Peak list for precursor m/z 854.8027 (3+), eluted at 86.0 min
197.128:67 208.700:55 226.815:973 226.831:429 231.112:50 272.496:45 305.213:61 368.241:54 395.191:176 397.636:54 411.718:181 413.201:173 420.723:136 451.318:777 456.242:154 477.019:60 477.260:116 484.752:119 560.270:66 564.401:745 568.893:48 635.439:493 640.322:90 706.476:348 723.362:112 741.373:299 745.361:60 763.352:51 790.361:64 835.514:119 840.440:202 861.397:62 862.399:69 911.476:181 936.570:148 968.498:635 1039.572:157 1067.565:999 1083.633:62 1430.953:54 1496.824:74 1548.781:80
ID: (+304.21)-GDYTVAGVPVSEFTEAALK(+304.21), 0.99
Modified residues: a TMTpro tag on the N-terminus and a TMTpro tag on K19
Calculated mass: 2561.3874 Da
Precursor error: -0.4 ppm
Matched intensity: 66%
Bond coverage: 14 of 18
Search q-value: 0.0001
Taxon: Bdellovibrio bacteriovorus
Neutral mass: 2561.386 Da
Stretches of unproven order: G1-D2, P9-E12
Fragment ions: 1067.565 b8 | 451.318 y1 | 564.401 y2 | 968.498 b7 | 635.439 y3 | 706.476 y4 | 741.373 b4 | 840.440 b5 | 911.476 b6 | 413.201 int PVSE | 1039.572 a8 | 936.570 y6 | 835.514 y5 | 477.260 b2 | 723.362 b4-H2O | 640.322 b3 | 197.128 int VP | 560.270 int PVSEF | 1083.633 y7 | 305.213 cleaved tag

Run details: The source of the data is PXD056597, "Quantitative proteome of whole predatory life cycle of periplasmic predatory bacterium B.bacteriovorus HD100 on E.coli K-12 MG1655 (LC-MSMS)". The sample was taken from Bdellovibrio bacteriovorus HD100. The sample was digested using trypsin. Measurements were performed with Orbitrap Fusion Lumos as the instrument.